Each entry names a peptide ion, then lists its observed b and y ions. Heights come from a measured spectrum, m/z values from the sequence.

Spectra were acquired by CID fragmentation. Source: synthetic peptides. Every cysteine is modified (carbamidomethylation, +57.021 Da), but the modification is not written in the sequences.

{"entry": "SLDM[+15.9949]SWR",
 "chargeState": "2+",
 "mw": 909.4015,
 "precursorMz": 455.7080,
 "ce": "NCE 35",
 "peak_list": [[175.119, 6, "y1"], [201.123, 24, "b2"], [298.136, 1, "y4(2+)"], [316.150, 6, "b3"], [355.650, 21, "y5(2+)"], [361.198, 5, "y2"], [412.192, 10, "y6(2+)"], [448.230, 9, "y3"], [463.186, 1, "b4"], [550.218, 2, "b5"], [595.266, 11, "y4"], [710.293, 100, "y5"], [736.297, 4, "b6"], [823.377, 1, "y6"]]}

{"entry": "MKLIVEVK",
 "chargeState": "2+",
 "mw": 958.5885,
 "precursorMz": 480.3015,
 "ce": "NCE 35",
 "peak_list": [[147.113, 2, "y1"], [237.650, 1, "y4(2+)"], [246.181, 21, "y2"], [260.143, 21, "b2"], [293.193, 1, "b5(2+)"], [294.192, 1, "y5(2+)"], [350.734, 1, "y6(2+)"], [373.227, 14, "b3"], [375.224, 3, "y3"], [407.249, 1, "b7(2+)"], [414.781, 14, "y7(2+)"], [474.292, 11, "y4"], [486.311, 4, "b4"], [585.379, 3, "b5"], [587.376, 30, "y5"], [700.460, 100, "y6"], [714.422, 21, "b6"], [813.490, 6, "b7"], [828.555, 9, "y7"]]}

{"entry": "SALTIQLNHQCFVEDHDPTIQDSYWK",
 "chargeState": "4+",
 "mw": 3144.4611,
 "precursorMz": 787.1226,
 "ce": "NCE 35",
 "peak_list": [[248.631, 1, "y3(2+)"], [272.160, 3, "b3"], [292.147, 1, "y4(2+)"], [333.192, 1, "y2"], [373.208, 3, "b4"], [413.690, 2, "y6(2+)"], [470.232, 2, "y7(2+)"], [486.292, 3, "b5"], [496.255, 1, "y3"], [502.228, 2, "y12(3+)"], [545.242, 1, "y13(3+)"], [553.801, 1, "b10(2+)"], [569.282, 4, "y9(2+)"], [578.265, 1, "y14(3+)"], [583.287, 3, "y4"], [614.351, 2, "b6"], [627.288, 2, "y15(3+)"], [631.969, 1, "b16(3+)"], [633.817, 3, "b11(2+)"], [670.311, 3, "b17(3+)"], [695.325, 4, "y11(2+)"], [698.314, 9, "y5"], [702.662, 3, "b18(3+)"], [707.351, 2, "b12(2+)"], [723.318, 5, "y17(3+)"], [727.435, 6, "b7"], [736.344, 3, "b19(3+)"], [752.839, 6, "y12(2+)"], [774.039, 10, "b20(3+)"], [807.018, 20, "y19(3+)"], [817.360, 3, "y13(2+)"], [826.373, 12, "y6"], [841.478, 1, "b8"], [844.713, 19, "y20(3+)"], [855.068, 1, "b22(3+)"], [866.894, 7, "y14(2+)"], [887.399, 10, "y21(3+)"], [938.433, 1, "b24(3+)"], [939.457, 3, "y7"], [940.429, 8, "y15(2+)"], [947.449, 1, "b16(2+)"], [958.777, 100, "y23(3+)"], [978.537, 2, "b9"], [996.471, 68, "y24(3+)"], [1000.459, 3, "b25(3+)"], [1004.963, 3, "b17(2+)"], [1020.444, 4, "y16(2+)"], [1040.505, 1, "y8"], [1053.489, 2, "b18(2+)"], [1084.473, 1, "y17(2+)"], [1104.013, 10, "b19(2+)"], [1106.595, 1, "b10"], [1137.557, 6, "y9"], [1160.555, 5, "b20(2+)"], [1224.584, 1, "b21(2+)"], [1252.584, 1, "y10"], [1266.566, 1, "y20(2+)"], [1266.626, 1, "b11"], [1330.595, 1, "y21(2+)"], [1389.643, 1, "y11"], [1407.145, 1, "b24(2+)"], [1437.661, 1, "y23(2+)"], [1504.670, 1, "y12"]]}

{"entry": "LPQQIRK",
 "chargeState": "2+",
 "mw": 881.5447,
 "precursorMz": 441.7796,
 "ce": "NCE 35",
 "peak_list": [[147.113, 2, "y1"], [211.144, 3, "b2"], [303.214, 3, "y2"], [336.711, 8, "y5(2+)"], [339.203, 1, "b3"], [368.727, 7, "b6(2+)"], [385.238, 100, "y6(2+)"], [416.298, 5, "y3"], [467.261, 2, "b4"], [544.357, 10, "y4"], [580.345, 2, "b5"], [672.415, 14, "y5"], [736.446, 4, "b6"], [769.468, 3, "y6"]]}

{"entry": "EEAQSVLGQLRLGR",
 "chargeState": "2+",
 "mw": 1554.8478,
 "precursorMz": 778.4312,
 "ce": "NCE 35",
 "peak_list": [[232.140, 1, "y2"], [259.092, 2, "b2"], [330.130, 2, "b3"], [345.224, 6, "y3"], [400.248, 1, "y7(2+)"], [456.791, 2, "y8(2+)"], [458.188, 2, "b4"], [501.326, 3, "y4"], [506.325, 4, "y9(2+)"], [545.220, 2, "b5"], [549.841, 4, "y10(2+)"], [606.323, 2, "b11(2+)"], [614.410, 6, "y5"], [644.289, 4, "b6"], [649.389, 100, "y12(2+)"], [662.865, 1, "b12(2+)"], [691.375, 3, "b13(2+)"], [713.910, 52, "y13(2+)"], [742.468, 6, "y6"], [757.373, 9, "b7"], [799.490, 7, "y7"], [814.394, 1, "b8"], [912.574, 7, "y8"], [942.453, 2, "b9"], [1011.642, 3, "y9"], [1055.537, 1, "b10"], [1098.674, 4, "y10"], [1211.638, 6, "b11"], [1226.733, 1, "y11"], [1297.770, 1, "y12"], [1324.722, 2, "b12"], [1381.743, 7, "b13"], [1426.812, 1, "y13"]]}

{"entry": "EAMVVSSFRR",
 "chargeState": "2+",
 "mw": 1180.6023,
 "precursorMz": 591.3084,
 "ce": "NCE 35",
 "peak_list": [[175.119, 10, "y1"], [201.087, 10, "b2"], [326.680, 3, "y5(2+)"], [331.220, 2, "y2"], [332.127, 20, "b3"], [376.214, 7, "y6(2+)"], [425.748, 12, "y7(2+)"], [431.196, 11, "b4"], [478.288, 8, "y3"], [491.269, 15, "y8(2+)"], [504.253, 1, "b9(2+)"], [526.787, 100, "y9(2+)"], [530.264, 6, "b5"], [565.320, 9, "y4"], [617.296, 4, "b6"], [652.353, 20, "y5"], [704.328, 2, "b7"], [751.421, 19, "y6"], [850.489, 8, "y7"], [851.397, 3, "b8"], [981.530, 1, "y8"], [1007.498, 35, "b9"], [1052.567, 2, "y9"]]}

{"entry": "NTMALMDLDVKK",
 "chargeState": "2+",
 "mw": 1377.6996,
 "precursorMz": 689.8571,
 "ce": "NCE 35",
 "peak_list": [[216.098, 11, "b2"], [275.208, 8, "y2"], [347.138, 16, "b3"], [359.211, 1, "y6(2+)"], [374.276, 18, "y3"], [418.175, 26, "b4"], [481.273, 4, "y8(2+)"], [489.303, 18, "y4"], [516.792, 5, "y9(2+)"], [531.260, 16, "b5"], [582.312, 64, "y10(2+)"], [602.387, 52, "y5"], [616.804, 5, "b11(2+)"], [632.836, 37, "y11(2+)"], [662.300, 15, "b6"], [717.414, 47, "y6"], [777.327, 19, "b7"], [848.455, 100, "y7"], [890.411, 6, "b8"], [961.539, 83, "y8"], [1005.438, 14, "b9"], [1032.576, 88, "y9"], [1104.506, 9, "b10"], [1163.616, 43, "y10"], [1232.601, 4, "b11"], [1264.664, 1, "y11"]]}